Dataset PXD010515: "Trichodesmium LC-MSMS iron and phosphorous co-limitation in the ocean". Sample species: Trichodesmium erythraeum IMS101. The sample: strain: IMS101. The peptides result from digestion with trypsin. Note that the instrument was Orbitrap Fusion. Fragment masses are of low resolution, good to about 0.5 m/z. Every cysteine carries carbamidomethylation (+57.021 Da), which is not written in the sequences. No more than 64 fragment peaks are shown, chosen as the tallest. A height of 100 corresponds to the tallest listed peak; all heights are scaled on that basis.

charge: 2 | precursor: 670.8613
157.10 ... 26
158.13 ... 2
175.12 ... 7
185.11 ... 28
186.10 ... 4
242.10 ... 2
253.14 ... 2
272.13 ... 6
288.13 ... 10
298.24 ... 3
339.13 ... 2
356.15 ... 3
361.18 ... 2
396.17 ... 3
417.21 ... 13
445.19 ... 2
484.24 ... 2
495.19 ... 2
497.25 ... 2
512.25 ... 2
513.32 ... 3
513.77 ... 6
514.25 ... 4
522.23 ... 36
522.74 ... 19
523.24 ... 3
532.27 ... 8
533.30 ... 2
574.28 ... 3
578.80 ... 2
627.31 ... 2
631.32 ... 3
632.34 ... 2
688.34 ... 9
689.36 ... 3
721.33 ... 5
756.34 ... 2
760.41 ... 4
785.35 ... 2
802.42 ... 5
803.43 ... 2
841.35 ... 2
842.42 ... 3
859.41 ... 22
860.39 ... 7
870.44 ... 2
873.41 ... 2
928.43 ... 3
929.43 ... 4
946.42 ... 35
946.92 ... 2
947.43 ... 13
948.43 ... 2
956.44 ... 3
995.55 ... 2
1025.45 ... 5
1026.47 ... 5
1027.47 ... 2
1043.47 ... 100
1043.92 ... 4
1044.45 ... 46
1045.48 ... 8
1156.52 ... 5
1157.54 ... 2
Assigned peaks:
ion	m/z
a2 or y1-18	157.10
y1	175.12
b2	185.11
y2	288.13
b3	298.24
y3	417.21
y4-18	514.25
y10^2+	522.23
y4	532.27
y4 13C	533.30
y11^2+	578.80
y5	631.32
y5 13C	632.34
y6	688.34
y6 13C	689.36
y7	802.42
y7 13C	803.43
y8-18	841.35
y8-17	842.42
y8	859.41
y8 13C	860.39
y9-18	928.43
y9-17	929.43
y9	946.42
y10-18	1025.45
y10-17	1026.47
y10-17 13C	1027.47
y10	1043.47
y11	1156.52
y11 13C	1157.54
Potential peptides:
1. AIIPSGNGVDELR (prob. 0.99)
PTMs: none
Theoretical neutral mass: 1339.7096 Da
Mass error: -1.1 ppm
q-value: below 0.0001
Source protein: Isoleucine--tRNA ligase (ileS, Q10YK7)
Species: Trichodesmium erythraeum
Order taken from the database: A1-I2